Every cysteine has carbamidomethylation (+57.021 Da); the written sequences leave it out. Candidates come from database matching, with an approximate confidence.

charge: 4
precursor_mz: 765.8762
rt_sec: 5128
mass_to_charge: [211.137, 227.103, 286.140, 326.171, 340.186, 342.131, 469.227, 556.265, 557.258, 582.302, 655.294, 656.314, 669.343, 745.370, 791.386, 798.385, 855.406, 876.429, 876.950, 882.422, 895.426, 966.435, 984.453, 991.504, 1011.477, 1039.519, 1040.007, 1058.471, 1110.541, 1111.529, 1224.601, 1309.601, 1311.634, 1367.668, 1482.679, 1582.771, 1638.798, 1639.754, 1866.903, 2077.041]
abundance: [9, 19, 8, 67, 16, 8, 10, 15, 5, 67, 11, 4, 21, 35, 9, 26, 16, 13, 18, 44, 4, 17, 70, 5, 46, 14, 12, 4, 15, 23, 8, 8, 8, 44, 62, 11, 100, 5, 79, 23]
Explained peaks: y(4) at 582.302; y(5) +Y at 745.370; y(6) +H at 882.422; y(7) +E at 1011.477; y(8) +V at 1110.541; y(11) +GSL at 1367.668; y(12) +D at 1482.679; y(13)^2+ +V at 791.386; y(14) +G at 1638.798; y(15)^2+ +I at 876.429; y(16) +D at 1866.903; y(18) +PI at 2077.041; b(5) at 556.265; b(6) +L at 669.343; b(7) +E at 798.385; b(8) +G at 855.406; b(9) +E at 984.453; b(12) +PID at 1309.601; b(9)-H2O at 966.435; internal-PE at 227.103; internal-DIG at 286.140; internal-PID at 326.171; internal-PEL at 340.186; internal-DPE at 342.131; internal-PELE at 469.227; internal-PELEGE at 655.294
What it could be:
1. LTDPELEGEPIDIGVDGSLVEHYPYFR: 0.99
PTMs: none
Elemental formula: C139H206N32O46
Mass error: -0.2 ppm
Protein match: glucokinase (SMACR_01265, A0A8S8ZXR2)
Protein positions: 627-653

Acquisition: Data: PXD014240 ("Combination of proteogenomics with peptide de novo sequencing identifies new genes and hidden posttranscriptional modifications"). The sample was taken from Sordaria macrospora. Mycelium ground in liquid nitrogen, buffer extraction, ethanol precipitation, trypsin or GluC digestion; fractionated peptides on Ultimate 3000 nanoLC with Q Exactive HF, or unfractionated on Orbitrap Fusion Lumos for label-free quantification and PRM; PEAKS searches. Digestion enzyme: trypsin.